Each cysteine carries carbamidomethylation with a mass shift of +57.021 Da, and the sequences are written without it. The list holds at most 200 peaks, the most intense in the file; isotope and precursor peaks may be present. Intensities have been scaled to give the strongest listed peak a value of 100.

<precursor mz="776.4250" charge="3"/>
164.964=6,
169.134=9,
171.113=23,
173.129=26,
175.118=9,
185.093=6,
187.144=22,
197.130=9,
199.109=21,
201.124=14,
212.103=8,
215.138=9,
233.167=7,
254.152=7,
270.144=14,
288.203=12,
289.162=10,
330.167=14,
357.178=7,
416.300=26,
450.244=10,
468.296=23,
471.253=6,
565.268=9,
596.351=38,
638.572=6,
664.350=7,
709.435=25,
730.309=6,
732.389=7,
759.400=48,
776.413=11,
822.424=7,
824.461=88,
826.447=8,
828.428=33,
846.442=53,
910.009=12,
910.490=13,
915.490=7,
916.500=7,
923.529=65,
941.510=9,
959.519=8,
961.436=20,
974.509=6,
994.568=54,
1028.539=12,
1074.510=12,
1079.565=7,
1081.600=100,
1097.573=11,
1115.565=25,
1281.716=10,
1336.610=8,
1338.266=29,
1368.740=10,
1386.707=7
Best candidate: TPVGSFLGSLSSLSAVDLGAHAIK - firm
Formula: C104H171N27O33
Monoisotopic mass: 2326.2533 Da
Mass error: -0.0 ppm
Matched intensity: 67%
Cleavages seen: 12 of 23
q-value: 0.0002
Source protein: acetyl-CoA C-acetyltransferase (BJF96_g4310, A0A2J8ECN1)
Neutral mass: 2326.253 Da
Fragment ions: 1081.600 y11, 824.461 y8, 923.529 y9, 994.568 y10, 846.442 b9, 759.400 b8, 596.351 y6, 828.428 b9-H2O, 173.129 internal SL-CO, 709.435 y7, 1115.565 b12-H2O, 171.113 a2, 468.296 y4, 199.109 b2, 201.124 internal SL, 1028.539 b11-H2O, 1368.740 y14, 1281.716 y13, 941.510 b10-H2O, 169.134 internal PV-CO, 197.130 internal PV, 959.519 b10, 254.152 internal PVG, 357.178 internal DLGA

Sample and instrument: In terms of species, the sample is from Verticillium dahliae JR2. Experimental condition: strain: JR2; material: mycelium; medium: potato dextrose medium; time: 72 h growth; extract: GFP-Trap affinity pull-down. The proteins underwent trypsin digestion. Instrument = Q Exactive HF. Charge deconvolution was applied to those fragments whose charge was readable.